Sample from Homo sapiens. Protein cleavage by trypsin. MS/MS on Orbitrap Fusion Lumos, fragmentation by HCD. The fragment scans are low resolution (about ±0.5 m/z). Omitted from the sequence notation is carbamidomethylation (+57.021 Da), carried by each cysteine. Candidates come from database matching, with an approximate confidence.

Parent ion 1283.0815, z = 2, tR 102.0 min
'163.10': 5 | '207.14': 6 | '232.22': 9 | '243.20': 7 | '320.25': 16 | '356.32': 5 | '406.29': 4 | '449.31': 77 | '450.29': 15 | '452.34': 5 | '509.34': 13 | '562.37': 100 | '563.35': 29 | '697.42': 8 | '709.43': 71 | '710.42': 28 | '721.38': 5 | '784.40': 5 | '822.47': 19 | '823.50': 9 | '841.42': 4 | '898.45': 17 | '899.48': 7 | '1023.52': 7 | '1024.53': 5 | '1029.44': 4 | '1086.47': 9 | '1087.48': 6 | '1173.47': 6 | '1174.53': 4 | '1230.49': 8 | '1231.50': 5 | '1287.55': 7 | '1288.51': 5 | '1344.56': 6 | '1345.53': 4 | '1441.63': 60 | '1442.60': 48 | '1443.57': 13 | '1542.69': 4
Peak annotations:
232.22,y_2 +GR
452.34,y_4 +GY
509.34,y_5 +G
697.42,y_7 +GM
784.40,y_8 +S
841.42,y_9 +G
898.45,y_10 +G
1029.44,y_11 +M
1086.47,y_12 +G
1173.47,y_13 +S
1230.49,y_14 +G
1287.55,y_15 +G
1344.56,y_16 +G
1441.63,y_17 +P
721.38,y_17^2
1542.69,y_18 +T
207.14,b_1 +[Carbamyl]-Y
320.25,b_2 +I
449.31,b_3 +E
562.37,b_4 +L
709.43,b_5 +F
822.47,b_6 +L
1023.52,b_8 +NS
450.29,b_3 isotope
563.35,b_4 isotope
710.42,b_5 isotope
823.50,b_6 isotope
899.48,y_10 isotope
1024.53,b_8 isotope
1087.48,y_12 isotope
1174.53,y_13 isotope
1231.50,y_14 isotope
1288.51,y_15 isotope
1345.53,y_16 isotope
1442.60,y_17 isotope
Sequence: [Carbamyl]-YIELFLNSTPGGGSGMGGSGMGGYGR (prob. 90%)
Modifications: carbamylation on the N-terminus | Elemental formula: C109H165N31O37S2 | Monoisotopic mass: 2564.1424 Da | Mass error: +2.4 ppm | Cleavages seen: 21 of 25 | Protein match: Heterogeneous nuclear ribonucleoprotein H3 (HNRNPH3, P31942) | Species: Homo sapiens | Stretches of unproven order: N7-S8, G20-M21, G23-Y24, G25-R26